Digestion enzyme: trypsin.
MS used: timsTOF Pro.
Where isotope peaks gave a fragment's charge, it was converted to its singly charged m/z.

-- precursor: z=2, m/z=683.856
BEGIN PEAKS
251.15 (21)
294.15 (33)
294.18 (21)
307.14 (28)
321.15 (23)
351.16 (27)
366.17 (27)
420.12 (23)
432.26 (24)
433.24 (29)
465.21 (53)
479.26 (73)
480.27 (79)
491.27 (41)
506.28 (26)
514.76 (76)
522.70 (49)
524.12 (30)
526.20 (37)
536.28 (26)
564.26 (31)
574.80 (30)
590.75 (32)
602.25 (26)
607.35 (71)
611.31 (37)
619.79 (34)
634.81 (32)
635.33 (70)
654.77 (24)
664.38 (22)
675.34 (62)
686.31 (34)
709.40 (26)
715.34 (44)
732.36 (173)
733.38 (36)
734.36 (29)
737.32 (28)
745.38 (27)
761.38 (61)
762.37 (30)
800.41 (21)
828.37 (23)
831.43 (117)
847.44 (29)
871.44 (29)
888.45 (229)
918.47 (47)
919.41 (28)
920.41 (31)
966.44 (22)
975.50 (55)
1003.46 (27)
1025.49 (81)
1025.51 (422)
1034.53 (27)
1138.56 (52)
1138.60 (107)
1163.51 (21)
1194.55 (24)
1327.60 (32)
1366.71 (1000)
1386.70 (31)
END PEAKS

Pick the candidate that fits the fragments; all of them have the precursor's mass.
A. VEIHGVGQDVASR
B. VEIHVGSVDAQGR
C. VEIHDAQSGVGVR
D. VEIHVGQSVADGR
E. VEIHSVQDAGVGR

VEIHGVGQDVASR, listed as A.

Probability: 0.99
Labelled peaks: 294.15 -> internal HGV, 432.26 -> y_4, 479.26 -> b_4, 536.28 -> b_5, 675.34 -> y_6, 715.34 -> y_7-NH3, 732.36 -> y_7, 831.43 -> y_8, 888.45 -> y_9, 1025.51 -> y_10, 1034.53 -> b_10, 1138.60 -> y_11, 1366.71 -> prec